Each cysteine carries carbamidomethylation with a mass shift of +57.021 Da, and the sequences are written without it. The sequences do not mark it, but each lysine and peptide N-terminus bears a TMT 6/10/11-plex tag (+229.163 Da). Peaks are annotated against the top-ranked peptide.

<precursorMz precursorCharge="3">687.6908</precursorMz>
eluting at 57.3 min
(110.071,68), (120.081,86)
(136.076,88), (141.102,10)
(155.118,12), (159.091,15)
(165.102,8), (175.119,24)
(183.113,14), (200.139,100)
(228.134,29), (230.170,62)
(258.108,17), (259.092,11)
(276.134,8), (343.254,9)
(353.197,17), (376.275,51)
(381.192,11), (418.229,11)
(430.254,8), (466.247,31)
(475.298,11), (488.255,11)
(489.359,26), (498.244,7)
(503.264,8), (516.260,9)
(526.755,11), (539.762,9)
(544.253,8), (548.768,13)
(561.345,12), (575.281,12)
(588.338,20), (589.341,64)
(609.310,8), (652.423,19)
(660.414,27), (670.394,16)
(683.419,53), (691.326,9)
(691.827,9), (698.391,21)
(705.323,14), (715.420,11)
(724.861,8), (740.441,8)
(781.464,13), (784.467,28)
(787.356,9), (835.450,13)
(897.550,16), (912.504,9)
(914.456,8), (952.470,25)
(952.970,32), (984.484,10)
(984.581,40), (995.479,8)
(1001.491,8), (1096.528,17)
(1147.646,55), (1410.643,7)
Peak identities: [(136.076, "imm Y"), (230.170, "cleaved tag"), (376.275, "y1"), (418.229, "b2"), (466.247, "b6 2+"), (489.359, "y2"), (575.281, "b8 2+"), (652.423, "y3"), (670.394, "b4-NH3"), (705.323, "b10 2+"), (781.464, "y4"), (912.504, "y5"), (914.456, "b6-NH3"), (1001.491, "b7-NH3")]
Leading candidate: GMLREDSMMEYLK (0.99)
Elemental formula: C83[13C]8H151N19[15N]2O26S3 | Calculated monoisotopic mass: 2060.0510 Da | Mass error: -0.2 ppm | Explained intensity: 26% | Bonds covered: 7 of 12 | Species: Mus musculus | Neutral mass: 2060.051 Da

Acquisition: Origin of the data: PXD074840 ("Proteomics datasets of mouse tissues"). Species sampled: Mus musculus. Conditions of this sample: strain: C57BL/6N; sex: male and female mixed in TMT set. The digestion used trypsin. Fragmentation by HCD; spectra measured on Orbitrap Exploris 240.